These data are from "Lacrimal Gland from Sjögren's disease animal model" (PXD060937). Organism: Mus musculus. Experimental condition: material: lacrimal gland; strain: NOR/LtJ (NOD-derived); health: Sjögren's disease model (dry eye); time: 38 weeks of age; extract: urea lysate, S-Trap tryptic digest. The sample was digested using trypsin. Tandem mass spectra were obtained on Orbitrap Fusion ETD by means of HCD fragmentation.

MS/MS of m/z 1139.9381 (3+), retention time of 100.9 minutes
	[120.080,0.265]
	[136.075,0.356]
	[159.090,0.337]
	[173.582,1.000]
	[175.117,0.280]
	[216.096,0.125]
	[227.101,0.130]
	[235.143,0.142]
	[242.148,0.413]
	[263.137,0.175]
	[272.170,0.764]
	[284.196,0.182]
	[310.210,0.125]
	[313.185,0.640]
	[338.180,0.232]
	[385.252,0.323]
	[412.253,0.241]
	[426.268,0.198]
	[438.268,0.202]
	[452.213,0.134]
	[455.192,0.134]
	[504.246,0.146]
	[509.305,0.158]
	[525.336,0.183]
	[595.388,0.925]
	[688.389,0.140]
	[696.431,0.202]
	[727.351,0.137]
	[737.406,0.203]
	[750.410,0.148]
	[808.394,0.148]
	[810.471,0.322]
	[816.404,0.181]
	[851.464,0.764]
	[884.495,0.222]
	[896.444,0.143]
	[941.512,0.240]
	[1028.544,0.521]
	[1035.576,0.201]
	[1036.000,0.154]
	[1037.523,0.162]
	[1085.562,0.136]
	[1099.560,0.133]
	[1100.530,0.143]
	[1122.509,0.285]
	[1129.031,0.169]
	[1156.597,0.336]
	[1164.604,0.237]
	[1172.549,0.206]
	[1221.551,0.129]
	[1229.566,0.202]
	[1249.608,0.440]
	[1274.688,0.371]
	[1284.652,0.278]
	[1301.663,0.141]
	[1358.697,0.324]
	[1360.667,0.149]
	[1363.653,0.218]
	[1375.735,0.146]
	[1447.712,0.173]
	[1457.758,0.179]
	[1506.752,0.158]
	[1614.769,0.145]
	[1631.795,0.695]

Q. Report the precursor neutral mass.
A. The value is 3416.792 Da, the product of (m/z − 1.00728) and 3.

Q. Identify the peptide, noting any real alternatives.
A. LQALVYPVLQALDFNTPSYQQSMNTPILPR, probability 0.99

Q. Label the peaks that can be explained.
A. 120.080 = immonium F, 136.075 = immonium Y, 175.117 = y1, 216.096 = internal NT, 235.143 = internal VY-CO, 242.148 = b2, 263.137 = internal VY, 272.170 = y2, 284.196 = internal ALV, 310.210 = internal PVL, 313.185 = b3, 385.252 = y3, 412.253 = internal QALV, 426.268 = b4, 438.268 = internal PVLQ, 509.305 = internal PVLQA, 525.336 = b5, 595.388 = y5, 688.389 = b6, 696.431 = y6, 810.471 = y7, 816.404 = y14 2+, 941.512 = y8, 1028.544 = y9, 1156.597 = y10, 1284.652 = y11, 1447.712 = y12, 1614.769 = y14-NH3, 1631.795 = y14

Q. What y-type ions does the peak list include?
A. y1, y2, y3, y5, y6, y7, y8, y9, y10, y11, y12 and y14.

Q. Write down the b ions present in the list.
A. b2, b3, b4, b5 and b6.

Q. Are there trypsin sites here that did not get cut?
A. None present.

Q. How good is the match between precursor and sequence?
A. m/z calculated: 1139.9340. Resulting error: +3.6 ppm.